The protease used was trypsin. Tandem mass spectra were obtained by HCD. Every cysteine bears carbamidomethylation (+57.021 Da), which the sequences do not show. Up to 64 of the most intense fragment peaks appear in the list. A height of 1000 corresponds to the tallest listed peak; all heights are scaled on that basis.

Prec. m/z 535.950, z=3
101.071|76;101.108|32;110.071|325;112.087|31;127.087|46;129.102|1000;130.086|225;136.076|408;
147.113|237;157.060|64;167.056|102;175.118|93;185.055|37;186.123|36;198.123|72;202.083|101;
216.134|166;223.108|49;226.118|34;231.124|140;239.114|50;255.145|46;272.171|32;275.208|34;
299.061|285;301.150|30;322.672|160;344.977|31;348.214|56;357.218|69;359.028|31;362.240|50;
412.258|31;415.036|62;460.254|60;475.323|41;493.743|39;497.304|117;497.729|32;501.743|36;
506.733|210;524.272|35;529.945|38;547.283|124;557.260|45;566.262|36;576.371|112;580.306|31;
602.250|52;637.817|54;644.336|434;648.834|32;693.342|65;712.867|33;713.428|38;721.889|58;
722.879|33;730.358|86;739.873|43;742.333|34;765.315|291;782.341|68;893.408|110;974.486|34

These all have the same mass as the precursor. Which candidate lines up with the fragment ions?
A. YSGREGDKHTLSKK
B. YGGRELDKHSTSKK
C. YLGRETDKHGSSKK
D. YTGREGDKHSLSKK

Pick A, YSGREGDKHTLSKK.

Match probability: 0.99
Interpreted peaks:
y1 147.113
y2 275.208
y3 362.240
y4 475.323
y5 576.371
y6 713.428
y6²⁺ 357.218
y13²⁺ 721.889
b7 765.315
b8 893.408
b10²⁺ 566.262
y1-H2O 129.102
y1-NH3 130.086
y6-H2O²⁺ 348.214
y7-H2O²⁺ 412.258
b9-H2O²⁺ 506.733
b10-H2O²⁺ 557.260
a2 223.108
precursor-H2O³⁺ 529.945
internal GDK 301.150
K immonium 101.108
H immonium 110.071
R-NH3 immonium 112.087
Y immonium 136.076